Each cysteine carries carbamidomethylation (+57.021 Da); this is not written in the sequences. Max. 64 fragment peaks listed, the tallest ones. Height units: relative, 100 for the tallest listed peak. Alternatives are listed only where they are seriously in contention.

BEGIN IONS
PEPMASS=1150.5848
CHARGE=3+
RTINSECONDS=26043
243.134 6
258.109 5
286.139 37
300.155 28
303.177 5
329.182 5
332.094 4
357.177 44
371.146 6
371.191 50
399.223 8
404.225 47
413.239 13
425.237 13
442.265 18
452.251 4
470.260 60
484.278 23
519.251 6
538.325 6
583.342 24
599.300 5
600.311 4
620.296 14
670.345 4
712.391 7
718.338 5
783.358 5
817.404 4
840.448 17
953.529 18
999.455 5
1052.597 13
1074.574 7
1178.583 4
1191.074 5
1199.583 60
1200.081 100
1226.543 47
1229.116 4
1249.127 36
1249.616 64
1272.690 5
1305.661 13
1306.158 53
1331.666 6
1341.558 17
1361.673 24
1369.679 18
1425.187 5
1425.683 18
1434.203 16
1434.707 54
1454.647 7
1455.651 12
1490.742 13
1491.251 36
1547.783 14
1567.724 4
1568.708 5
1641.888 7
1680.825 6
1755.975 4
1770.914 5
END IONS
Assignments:
  303.177 y2
  404.225 y3
  519.251 y4
  620.296 y5
  783.358 y6
  1226.543 y11
  1341.558 y12
  1454.647 y13
  1567.724 y14
  1680.825 y15
  1199.583 y22++
  1249.127 y23++
  1305.661 y24++
  1369.679 y25++
  1434.203 y26++
  1490.742 y27++
  286.139 b3
  357.177 b4
  470.260 b5
  583.342 b6
  712.391 b7
  840.448 b8
  953.529 b9
  1052.597 b10
  1191.074 y22-NH3++
  1425.187 y26-H2O++
  1425.683 y26-NH3++
  452.251 b5-H2O
  329.182 a4
  442.265 a5
  243.134 int(IE)
  258.109 int(EQ)
  300.155 int(DAL)
  371.191 int(IEQ)
  399.223 int(VDAL)
  413.239 int(DALI)
  484.278 int(LIEQ)
  1200.081 y22++ iso1
  1434.707 y26++ iso1
  1491.251 y27++ iso1
Ranking:
  AVDALIEQLVPLLEAGDIIIDGGNSQYTDTQR, carrying a sodium ion in place of a proton (+21.982 Da) at an undetermined site (90%)
Observed mass: 3448.733 Da

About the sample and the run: Taxonomy: Trichoplax sp. H2. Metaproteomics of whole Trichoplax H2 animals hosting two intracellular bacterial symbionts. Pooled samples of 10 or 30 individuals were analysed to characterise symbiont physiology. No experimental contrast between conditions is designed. Conditions of this sample: material: whole animals. Proteolysis was carried out with trypsin. MS2 spectra: HCD, acquired on Q Exactive.